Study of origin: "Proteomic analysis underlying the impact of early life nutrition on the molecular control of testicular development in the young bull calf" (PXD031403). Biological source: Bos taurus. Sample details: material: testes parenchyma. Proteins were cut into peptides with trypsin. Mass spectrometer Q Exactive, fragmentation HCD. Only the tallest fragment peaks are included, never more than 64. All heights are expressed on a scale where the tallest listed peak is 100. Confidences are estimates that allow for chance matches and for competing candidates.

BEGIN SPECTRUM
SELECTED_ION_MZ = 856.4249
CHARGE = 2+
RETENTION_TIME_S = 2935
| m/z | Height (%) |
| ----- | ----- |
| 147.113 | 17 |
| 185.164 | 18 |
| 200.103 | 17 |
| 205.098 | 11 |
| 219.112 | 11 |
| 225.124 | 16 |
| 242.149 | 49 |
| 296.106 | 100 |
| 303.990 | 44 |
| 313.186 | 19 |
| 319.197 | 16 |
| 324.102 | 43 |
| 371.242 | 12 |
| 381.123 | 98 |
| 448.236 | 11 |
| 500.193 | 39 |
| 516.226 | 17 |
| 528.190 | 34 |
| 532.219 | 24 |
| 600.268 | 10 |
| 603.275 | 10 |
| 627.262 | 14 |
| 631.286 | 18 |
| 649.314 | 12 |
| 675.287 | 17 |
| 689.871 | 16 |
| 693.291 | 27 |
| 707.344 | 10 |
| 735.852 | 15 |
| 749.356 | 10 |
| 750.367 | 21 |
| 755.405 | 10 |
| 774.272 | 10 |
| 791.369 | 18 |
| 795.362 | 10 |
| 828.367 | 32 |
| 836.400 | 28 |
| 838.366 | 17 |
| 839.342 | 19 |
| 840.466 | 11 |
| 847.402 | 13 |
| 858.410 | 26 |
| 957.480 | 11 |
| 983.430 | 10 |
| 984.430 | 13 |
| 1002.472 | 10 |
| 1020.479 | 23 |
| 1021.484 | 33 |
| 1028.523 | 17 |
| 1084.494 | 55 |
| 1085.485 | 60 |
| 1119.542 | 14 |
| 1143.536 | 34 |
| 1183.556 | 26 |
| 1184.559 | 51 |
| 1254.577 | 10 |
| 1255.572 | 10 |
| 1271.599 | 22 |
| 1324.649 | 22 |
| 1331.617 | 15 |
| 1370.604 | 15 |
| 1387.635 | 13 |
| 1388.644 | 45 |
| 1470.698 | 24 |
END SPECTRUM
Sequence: no peptide assigned
Neutral mass: 1710.835 Da